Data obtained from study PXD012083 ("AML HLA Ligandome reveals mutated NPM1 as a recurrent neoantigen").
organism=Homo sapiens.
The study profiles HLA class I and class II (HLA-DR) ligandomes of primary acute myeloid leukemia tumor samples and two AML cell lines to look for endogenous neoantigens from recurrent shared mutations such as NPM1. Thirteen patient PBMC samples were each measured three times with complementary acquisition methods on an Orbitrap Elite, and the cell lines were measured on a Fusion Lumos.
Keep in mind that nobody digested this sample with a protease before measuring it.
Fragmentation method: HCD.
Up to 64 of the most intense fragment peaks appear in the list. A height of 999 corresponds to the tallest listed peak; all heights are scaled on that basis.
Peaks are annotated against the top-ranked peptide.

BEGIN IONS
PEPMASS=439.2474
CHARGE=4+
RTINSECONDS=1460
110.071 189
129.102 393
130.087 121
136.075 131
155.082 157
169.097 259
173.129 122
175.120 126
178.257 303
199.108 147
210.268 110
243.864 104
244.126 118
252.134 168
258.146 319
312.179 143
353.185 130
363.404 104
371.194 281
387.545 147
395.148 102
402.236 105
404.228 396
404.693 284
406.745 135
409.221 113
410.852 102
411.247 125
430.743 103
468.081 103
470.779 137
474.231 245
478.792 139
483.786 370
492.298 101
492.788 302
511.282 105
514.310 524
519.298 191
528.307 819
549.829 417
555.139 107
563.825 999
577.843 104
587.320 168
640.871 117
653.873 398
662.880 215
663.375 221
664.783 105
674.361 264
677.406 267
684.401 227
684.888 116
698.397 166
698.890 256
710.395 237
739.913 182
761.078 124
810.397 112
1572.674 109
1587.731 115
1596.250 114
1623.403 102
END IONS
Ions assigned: b(12)(2+) 563.825 | b(11)(2+) 528.307 | b(14)-18(2+) 653.873 | b(10)-18(2+) 483.786 | y(3) 258.146 | b(10)(2+) 492.788 | PTAT internal 371.194 | b(14)(2+) 662.880 | b(11)-18(2+) 519.298 | b(16)-18(2+) 739.913 | b(15)(2+) 698.397 | b(8)(2+) 406.745
Best hit: KARRAASAATAAPTATPAA [90%]
Modified residues: none | Chemical formula: C73H128N26O24 | Precursor error: +0.6 ppm | Bonds covered: 7 of 18 | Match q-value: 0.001 | From protein: Alkyldihydroxyacetonephosphate synthase, peroxisomal (AGPS, O00116) | Position in protein: 59-77 | Organism: Homo sapiens | Residues whose order the peaks leave open: K1-A8, A9-T10, P13-T14, P17-A19